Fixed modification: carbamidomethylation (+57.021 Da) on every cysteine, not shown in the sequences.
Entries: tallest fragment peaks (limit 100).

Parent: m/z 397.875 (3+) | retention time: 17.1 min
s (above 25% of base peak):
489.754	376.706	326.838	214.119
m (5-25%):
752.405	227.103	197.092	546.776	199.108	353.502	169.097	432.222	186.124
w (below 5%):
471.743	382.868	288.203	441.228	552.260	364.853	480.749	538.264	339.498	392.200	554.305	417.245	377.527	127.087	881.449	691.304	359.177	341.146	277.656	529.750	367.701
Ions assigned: {"y8(2+)": 489.754, "y6(2+)": 376.706, "y8(3+)": 326.838, "b2": 214.119, "y6": 752.405, "internal PE": 227.103, "b2-NH3": 197.092, "y9(2+)": 546.776, "internal PT": 199.108, "y7-H2O(2+)": 432.222, "a2": 186.124, "y2": 288.203, "y7(2+)": 441.228, "y9(3+)": 364.853, "y8-H2O(2+)": 480.749, "y9-NH3(2+)": 538.264, "precursor-NH3(3+)": 392.200, "y4": 554.305, "y3": 417.245, "y7": 881.449, "internal PEPTHE": 691.304, "internal NPE": 341.146, "y4(2+)": 277.656, "y6-H2O(2+)": 367.701}
Peptide candidates:
1. VNPEPTHEIR, 99%
Modifications: none | Elemental formula: C51H82N16O17 | Calculated mass: 1190.6044 Da | Share of listed intensity explained: 90% | Bond coverage: 7 of 9 | Observed mass: 1190.603 Da | Order not fixed by the main ion series: P5-T6, I9-R10

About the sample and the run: Sample conditions: run type: standard. The data were collected using HCD fragmentation. Source: synthetic peptides.